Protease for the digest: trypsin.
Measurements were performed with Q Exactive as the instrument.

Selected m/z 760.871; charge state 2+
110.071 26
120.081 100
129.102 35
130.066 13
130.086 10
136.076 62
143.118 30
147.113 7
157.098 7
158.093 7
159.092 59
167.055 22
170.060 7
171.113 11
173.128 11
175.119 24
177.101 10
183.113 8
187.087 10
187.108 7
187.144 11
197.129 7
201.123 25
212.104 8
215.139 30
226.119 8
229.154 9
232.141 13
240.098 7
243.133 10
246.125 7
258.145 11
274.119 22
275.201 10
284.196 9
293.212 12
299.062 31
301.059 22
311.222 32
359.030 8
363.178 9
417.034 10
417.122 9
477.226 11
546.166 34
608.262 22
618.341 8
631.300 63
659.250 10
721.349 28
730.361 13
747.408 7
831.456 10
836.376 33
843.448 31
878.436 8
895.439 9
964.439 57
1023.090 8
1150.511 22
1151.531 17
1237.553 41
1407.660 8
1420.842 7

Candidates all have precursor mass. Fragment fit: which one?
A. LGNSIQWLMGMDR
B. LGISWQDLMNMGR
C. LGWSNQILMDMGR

B = LGISWQDLMNMGR. The b and y ion matches total 3 for A, 13 for B and 5 for C.

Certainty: near certain
What each peak is:
| m/z | ion |
|---|---|
| 143.118 | a2 |
| 158.093 | y1-NH3 |
| 159.092 | immonium W |
| 171.113 | b2 |
| 175.119 | y1 |
| 232.141 | y2 |
| 258.145 | GIS internal |
| 284.196 | b3 |
| 363.178 | y3 |
| 477.226 | y4 |
| 608.262 | y5 |
| 721.349 | y6 |
| 836.376 | y7 |
| 964.439 | y8 |
| 1150.511 | y9 |
| 1237.553 | y10 |
| 1407.660 | y12 |